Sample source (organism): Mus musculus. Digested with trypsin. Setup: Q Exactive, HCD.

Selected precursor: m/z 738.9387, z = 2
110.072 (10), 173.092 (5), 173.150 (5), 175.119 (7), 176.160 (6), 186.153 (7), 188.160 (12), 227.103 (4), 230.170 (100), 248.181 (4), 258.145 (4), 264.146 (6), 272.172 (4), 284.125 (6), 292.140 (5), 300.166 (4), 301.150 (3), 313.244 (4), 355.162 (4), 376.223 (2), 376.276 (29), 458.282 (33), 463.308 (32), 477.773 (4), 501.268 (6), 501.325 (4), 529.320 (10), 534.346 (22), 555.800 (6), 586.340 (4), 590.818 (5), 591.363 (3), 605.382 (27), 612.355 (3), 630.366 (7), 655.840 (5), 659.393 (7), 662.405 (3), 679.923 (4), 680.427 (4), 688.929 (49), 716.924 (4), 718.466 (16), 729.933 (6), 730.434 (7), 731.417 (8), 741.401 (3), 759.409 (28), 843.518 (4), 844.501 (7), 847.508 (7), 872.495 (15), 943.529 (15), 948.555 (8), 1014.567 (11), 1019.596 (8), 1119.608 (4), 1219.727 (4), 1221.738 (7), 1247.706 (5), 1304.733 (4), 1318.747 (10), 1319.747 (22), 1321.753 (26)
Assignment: (+229.16)-K(+100.02)ATEIAASK(+229.16) - very likely
Formula: C59[13C]8H115N13[15N]2O21
Theoretical neutral mass: 1475.8601 Da
Explained intensity: 59%
Bonds covered: 8 of 8
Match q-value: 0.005
Protein: Nascent polypeptide-associated complex subunit alpha, muscle-specific form (Naca, P70670)
Neutral mass: 1475.863 Da
Order not shown by the fragments: none
Marked peaks:
376.28,y_1
463.31,y_2
534.35,y_3
605.38,y_4
718.47,y_5
847.51,y_6
948.56,y_7
1019.60,y_8
458.28,b_1
529.32,b_2
630.37,b_3
759.41,b_4
872.50,b_5
943.53,b_6
1014.57,b_7
612.36,b_3-H2O
741.40,b_4-H2O
501.33,a_2
731.42,a_4
844.50,a_5
729.93,precursor-H2O++
173.09,internal-AT
230.17,cleaved tag
730.43,precursor-H2O++ isotope